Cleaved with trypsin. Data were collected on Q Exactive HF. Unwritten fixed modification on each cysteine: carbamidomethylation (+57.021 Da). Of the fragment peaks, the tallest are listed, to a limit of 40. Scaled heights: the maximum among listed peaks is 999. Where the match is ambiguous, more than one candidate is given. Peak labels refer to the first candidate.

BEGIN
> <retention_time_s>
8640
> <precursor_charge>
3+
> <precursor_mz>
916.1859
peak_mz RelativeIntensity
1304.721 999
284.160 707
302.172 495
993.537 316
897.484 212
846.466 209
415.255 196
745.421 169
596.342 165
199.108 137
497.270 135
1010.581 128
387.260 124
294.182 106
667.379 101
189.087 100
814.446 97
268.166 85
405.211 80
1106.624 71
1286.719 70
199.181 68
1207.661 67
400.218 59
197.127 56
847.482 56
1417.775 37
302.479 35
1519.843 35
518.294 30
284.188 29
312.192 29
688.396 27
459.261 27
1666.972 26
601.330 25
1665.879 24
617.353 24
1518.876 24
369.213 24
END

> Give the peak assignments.
189.087 is b2, 197.127 is PV internal, 199.108 is PT internal, 268.166 is PVA internal, 284.160 is b3-H2O, 294.182 is TIP-H2O internal, 302.172 is b3, 312.192 is TIP internal, 369.213 is PVAT internal, 387.260 is a4, 400.218 is VATQ internal, 405.211 is y3, 415.255 is b4, 459.261 is FTIP internal, 497.270 is y9^2+, 518.294 is y4, 596.342 is PVATQV internal, 617.353 is y5, 688.396 is y6, 745.421 is y7, 846.466 is y8, 993.537 is y9, 1010.581 is b10, 1106.624 is y10, 1207.661 is y11, 1286.719 is y12-H2O, 1304.721 is y12, 1518.876 is y14

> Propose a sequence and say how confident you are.
TSLIPVATQVAFTIPTIFTGAVLTER (prob. 0.99)